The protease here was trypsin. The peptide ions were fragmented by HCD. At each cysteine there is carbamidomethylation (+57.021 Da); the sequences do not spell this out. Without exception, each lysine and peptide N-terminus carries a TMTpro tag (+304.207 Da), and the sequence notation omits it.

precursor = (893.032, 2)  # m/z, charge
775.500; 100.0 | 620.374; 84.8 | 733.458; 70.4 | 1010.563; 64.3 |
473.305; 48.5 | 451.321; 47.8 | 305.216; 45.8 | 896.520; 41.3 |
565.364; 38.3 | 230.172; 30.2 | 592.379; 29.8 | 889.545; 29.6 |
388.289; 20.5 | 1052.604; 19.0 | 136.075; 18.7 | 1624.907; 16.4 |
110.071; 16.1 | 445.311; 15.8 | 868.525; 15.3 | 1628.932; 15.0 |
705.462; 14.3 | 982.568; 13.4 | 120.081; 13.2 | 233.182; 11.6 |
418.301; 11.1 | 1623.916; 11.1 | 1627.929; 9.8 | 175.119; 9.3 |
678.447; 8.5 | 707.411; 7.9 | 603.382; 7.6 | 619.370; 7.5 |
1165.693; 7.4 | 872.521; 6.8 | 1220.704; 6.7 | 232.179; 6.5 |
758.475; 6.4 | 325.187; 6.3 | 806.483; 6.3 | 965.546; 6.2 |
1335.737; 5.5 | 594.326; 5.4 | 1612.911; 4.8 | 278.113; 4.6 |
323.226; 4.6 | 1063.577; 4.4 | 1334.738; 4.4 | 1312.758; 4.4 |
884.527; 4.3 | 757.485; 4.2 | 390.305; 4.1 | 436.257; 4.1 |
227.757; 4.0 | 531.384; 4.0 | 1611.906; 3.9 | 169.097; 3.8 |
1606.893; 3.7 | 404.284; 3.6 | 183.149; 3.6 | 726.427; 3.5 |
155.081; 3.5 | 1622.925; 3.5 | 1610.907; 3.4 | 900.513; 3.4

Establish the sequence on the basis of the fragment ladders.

Converting the precursor at m/z 893.032 (2+) to neutral mass gives 1784.049 Da.

y series, C-terminal end first, starting from the mass of water plus a proton (19.018):
y1 451.321: +432.303 = K(+304.21)
y2 565.364: +114.043 = N
y3 678.447: +113.083 = L/I
y4 775.500: +97.053 = P
y5 889.545: +114.045 = N
y6 1052.604: +163.059 = Y
y7 1165.693: +113.089 = L/I
y8 1312.758: +147.065 = F
MH+ exceeds the last y ion by 472.30, corresponding to a gap consistent with A + P, after taking off the terminal +304.21

The b series is read from the N-terminus and starts from a proton (1.007):
b2 473.305: +472.298 = a gap consistent with A + P, after taking off the terminal +304.21
b3 620.374: +147.069 = F
b4 733.458: +113.084 = L/I
b5 896.520: +163.062 = Y
b6 1010.563: +114.043 = N
b8 1220.704: +210.141 = a gap consistent with L/I + P
b9 1334.738: +114.034 = N
End of the b ladder to MH+ - H2O: 432.31 = K(+304.21)

So far the sequence reads <472.298>FLYNPLNK, with masses in place of the unread parts. L is written for L/I.

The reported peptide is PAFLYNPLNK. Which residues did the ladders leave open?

472.298 Da is [TMTpro]-PA, whose residues add up to 472.297.
Whole peptide: calculated 1784.048 Da, measured 1784.049.

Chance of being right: 99%
Fragment ions:
120.081: immonium F
136.075: immonium Y
278.113: internal YN
305.216: whole tag
325.187: internal NPL
445.311: a2
451.321: y1
473.305: b2
565.364: y2
592.379: a3
620.374: b3
678.447: y3
705.462: a4
733.458: b4
757.485: y4-H2O
758.475: y4-NH3
775.500: y4
868.525: a5
872.521: y5-NH3
884.527: precursor-NH3++
889.545: y5
896.520: b5
982.568: a6
1010.563: b6
1052.604: y6
1165.693: y7
1220.704: b8
1312.758: y8
1334.738: b9
1335.737: b9 13C